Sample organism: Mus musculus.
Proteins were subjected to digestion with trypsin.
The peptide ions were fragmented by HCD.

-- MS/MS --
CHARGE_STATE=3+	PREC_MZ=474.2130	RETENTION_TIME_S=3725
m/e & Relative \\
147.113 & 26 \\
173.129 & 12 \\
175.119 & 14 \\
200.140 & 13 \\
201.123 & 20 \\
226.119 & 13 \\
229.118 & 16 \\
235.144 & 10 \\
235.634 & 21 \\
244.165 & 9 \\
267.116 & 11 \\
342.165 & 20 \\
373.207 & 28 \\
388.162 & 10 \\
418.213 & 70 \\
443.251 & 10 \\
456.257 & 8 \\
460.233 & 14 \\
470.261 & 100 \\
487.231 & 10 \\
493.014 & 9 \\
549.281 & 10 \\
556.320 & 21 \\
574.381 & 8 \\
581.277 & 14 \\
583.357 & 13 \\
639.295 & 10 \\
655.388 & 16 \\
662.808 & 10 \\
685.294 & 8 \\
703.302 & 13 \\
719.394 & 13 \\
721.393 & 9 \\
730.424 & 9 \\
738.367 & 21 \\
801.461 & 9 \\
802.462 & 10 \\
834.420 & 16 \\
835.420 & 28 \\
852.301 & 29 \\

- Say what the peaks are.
  y1 +K at 147.113 | y3 +PE at 373.207 | y4 +P at 470.261 | y4++ at 235.634 | b3 +YSH at 388.162 | b4 +V at 487.231 | b6 +SE at 703.302 | b7 +C[Methylthio] at 852.301 | b6-H2O at 685.294

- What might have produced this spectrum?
  YSHVSEC[Methylthio]VPPEK
Confidence: 0.99

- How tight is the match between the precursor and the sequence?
  The m/z should be 474.2127 in theory, so the error is +0.6 ppm.

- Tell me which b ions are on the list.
  b3, b4, b6 and b7.